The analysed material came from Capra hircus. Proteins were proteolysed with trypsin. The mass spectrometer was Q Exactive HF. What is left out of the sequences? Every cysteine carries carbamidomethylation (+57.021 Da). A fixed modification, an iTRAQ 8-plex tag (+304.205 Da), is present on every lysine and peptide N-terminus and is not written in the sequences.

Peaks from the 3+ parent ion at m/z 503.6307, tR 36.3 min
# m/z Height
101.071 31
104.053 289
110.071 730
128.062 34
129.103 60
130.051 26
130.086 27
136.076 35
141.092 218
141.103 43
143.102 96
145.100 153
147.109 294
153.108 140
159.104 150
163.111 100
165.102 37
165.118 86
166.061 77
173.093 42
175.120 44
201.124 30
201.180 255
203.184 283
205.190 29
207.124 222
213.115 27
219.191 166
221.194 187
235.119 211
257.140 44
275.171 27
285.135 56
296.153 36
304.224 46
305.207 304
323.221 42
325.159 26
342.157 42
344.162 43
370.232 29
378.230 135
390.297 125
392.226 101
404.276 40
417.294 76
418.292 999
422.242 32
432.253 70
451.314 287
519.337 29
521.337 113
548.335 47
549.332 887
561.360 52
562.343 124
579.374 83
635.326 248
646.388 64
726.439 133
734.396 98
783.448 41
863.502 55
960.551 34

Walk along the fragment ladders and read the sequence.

Precursor m/z 503.6307, charge 3+, neutral mass 1507.870 Da.

Beginning at water plus a proton (19.018), read the y ions from the C-terminus:
y1 451.314: +432.296 = K(+304.21)
y2 579.374: +128.060 = Q
y3 726.439: +147.065 = F
y4 863.502: +137.063 = H
y5 960.551: +97.049 = P
How far from the last y ion to MH+? 548.33 = a gap that could be F + P, or L/I + M, after taking off the terminal +304.21

b ladder, read from the N-terminal end, beginning with a proton (1.007):
b1 418.292: +417.285 = L/I with the terminal +304.21
b2 549.332: +131.040 = M
b3 646.388: +97.056 = P
b4 783.448: +137.060 = H
Last b -> MH+ - H2O (whole peptide): 707.42 = an open gap

IMPHFQK is the matched peptide, and its calculated mass is 1507.879 Da. Caveat: nothing in these steps tells L from I.

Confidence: 99%
Explained peaks:
101.071	imm Q
104.053	imm M
110.071	imm H
207.124	int. PH-CO
235.119	int. PH
257.140	int. HF-CO
285.135	int. HF
390.297	a1
392.226	b4^2+
418.292	b1
432.253	y4^2+
451.314	y1
521.337	a2
549.332	b2
561.360	y2-H2O
562.343	y2-NH3
579.374	y2
646.388	b3
726.439	y3
783.448	b4
863.502	y4
960.551	y5